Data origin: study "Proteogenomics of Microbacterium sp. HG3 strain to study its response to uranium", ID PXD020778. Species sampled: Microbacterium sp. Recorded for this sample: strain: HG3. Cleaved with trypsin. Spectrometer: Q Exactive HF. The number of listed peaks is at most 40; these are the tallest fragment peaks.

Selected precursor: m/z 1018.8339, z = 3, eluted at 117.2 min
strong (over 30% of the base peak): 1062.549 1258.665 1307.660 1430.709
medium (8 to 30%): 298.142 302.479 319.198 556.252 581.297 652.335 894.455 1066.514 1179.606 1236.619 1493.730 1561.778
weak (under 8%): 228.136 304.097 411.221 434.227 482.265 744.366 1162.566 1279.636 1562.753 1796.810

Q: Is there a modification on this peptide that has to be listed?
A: No, there is none to report.

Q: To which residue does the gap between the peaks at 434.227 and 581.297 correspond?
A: For a gap of 147.070, the match is phenylalanine (F), with residue mass 147.068.

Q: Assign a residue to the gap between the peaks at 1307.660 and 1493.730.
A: Gap: 186.070 | Match: tryptophan (W) | Residue mass: 186.079

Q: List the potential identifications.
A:
- AFAEHPLWNLGAWMGDPVPAEIAFDTAK 0.99

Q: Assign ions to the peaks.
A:
1062.549 y10
1307.660 b12
1258.665 y12
1430.709 y14
298.142 internal-PAE
652.335 y6
1493.730 b13
1179.606 b10
1236.619 b11
1066.514 b9
319.198 y3
894.455 y8
581.297 y5
1561.778 y15
556.252 b5
1796.810 b16
1162.566 b10-NH3
482.265 internal-PAEIA
228.136 internal-NL
304.097 internal-MGD
434.227 y4

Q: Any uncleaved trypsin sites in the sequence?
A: Zero missed sites.